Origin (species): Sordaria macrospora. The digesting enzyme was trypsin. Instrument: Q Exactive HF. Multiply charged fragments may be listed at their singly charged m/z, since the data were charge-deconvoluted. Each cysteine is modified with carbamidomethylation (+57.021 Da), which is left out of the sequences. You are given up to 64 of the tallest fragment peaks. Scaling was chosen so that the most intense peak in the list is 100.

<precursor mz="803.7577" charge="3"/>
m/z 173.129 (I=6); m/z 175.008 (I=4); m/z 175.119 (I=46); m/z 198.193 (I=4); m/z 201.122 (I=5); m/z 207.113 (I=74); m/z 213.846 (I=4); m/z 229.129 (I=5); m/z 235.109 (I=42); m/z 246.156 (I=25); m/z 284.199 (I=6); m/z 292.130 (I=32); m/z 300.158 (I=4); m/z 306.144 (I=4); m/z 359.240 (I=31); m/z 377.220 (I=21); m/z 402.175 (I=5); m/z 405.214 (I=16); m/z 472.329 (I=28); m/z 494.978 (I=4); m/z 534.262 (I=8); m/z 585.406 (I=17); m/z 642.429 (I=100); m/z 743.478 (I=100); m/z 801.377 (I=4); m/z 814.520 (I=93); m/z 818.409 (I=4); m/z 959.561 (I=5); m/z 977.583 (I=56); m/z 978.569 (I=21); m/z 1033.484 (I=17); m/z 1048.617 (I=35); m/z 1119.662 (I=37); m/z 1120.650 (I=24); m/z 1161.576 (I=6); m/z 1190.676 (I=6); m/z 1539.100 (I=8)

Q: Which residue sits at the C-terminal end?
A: R, arginine.

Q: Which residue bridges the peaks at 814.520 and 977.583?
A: A residue mass of 163.063, that of tyrosine (Y), matches the observed gap of 163.063.

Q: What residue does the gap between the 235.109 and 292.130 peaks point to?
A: Delta = 57.021; match: glycine (G) (residue mass 57.021).

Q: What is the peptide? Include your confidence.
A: {"AYGIENGLTNWAAAYATGLLLAR": "very high"}

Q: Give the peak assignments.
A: 175.12 y1, 207.11 a2, 229.13 y2-NH3, 235.11 b2, 246.16 y2, 284.20 int(GLL), 292.13 b3, 300.16 int(GIE), 306.14 int(AAY), 359.24 y3, 377.22 a4, 402.18 int(TNW), 405.21 b4, 472.33 y4, 534.26 b5, 585.41 y5, 642.43 y6, 743.48 y7, 801.38 b8-NH3, 814.52 y8, 818.41 b8, 959.56 y9-H2O, 977.58 y9, 1033.48 b10, 1048.62 y10, 1119.66 y11, 1190.68 y12

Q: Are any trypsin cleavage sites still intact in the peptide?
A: It has none.

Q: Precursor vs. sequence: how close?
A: Referenced to the computed m/z of 803.7569, the error is +1.0 ppm.

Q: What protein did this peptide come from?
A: Ribosomal protein L5 homologue (smu4331, Q2WEJ8), residues 29 to 51.

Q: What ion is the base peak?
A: m/z 743.478 is identified as y7, representing the last 7 residues (TGLLLAR), charge 1+.